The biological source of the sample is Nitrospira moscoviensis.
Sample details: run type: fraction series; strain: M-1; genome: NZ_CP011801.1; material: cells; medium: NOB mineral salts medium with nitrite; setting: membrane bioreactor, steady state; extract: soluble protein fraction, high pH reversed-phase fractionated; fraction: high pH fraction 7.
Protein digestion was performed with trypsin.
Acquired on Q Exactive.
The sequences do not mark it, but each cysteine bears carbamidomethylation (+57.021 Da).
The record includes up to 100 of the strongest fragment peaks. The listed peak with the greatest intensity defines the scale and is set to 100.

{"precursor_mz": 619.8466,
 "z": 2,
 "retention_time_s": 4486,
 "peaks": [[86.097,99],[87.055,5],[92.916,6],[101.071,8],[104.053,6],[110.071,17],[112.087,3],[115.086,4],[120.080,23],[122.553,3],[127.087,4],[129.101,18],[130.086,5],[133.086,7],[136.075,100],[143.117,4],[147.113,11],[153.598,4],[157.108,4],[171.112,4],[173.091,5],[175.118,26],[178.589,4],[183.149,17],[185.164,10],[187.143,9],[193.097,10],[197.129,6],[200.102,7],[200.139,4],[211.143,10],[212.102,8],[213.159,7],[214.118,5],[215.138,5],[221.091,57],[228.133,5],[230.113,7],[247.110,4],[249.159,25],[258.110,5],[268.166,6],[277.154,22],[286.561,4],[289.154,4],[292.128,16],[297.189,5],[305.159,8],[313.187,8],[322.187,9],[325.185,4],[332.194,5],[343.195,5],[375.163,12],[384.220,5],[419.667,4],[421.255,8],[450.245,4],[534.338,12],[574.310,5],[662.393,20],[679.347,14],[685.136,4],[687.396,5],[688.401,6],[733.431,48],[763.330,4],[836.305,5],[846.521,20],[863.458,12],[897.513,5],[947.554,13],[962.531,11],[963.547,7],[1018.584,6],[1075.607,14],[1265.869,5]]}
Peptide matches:
* YGATLAQIVFR	confident
Formula: C58H91N15O15 | Calculated mass: 1237.6819 Da | Precursor error: -2.6 ppm | Share of listed intensity explained: 61% | Cleavages seen: 9 of 10 | Neutral mass: 1237.679 Da | Stretches of unproven order: Y1-G2
Identified fragments:
m/z 86.097: L/I immonium
m/z 101.071: Q immonium
m/z 112.087: R-17 immonium
m/z 120.080: F immonium
m/z 136.075: Y immonium
m/z 157.108: y1-18
m/z 173.091: internal AT
m/z 175.118: y1
m/z 185.164: internal IV-28
m/z 187.143: internal TL-28
m/z 193.097: a2
m/z 197.129: internal TL-18
m/z 200.102: internal AQ
m/z 212.102: internal GAT-18
m/z 213.159: internal IV
m/z 215.138: internal TL
m/z 221.091: b2
m/z 230.113: internal GAT
m/z 292.128: b3
m/z 305.159: y2-17
m/z 313.187: internal LAQ
m/z 322.187: y2
m/z 343.195: internal GATL
m/z 375.163: b4-18
m/z 421.255: y3
m/z 534.338: y4
m/z 662.393: y5
m/z 733.431: y6
m/z 846.521: y7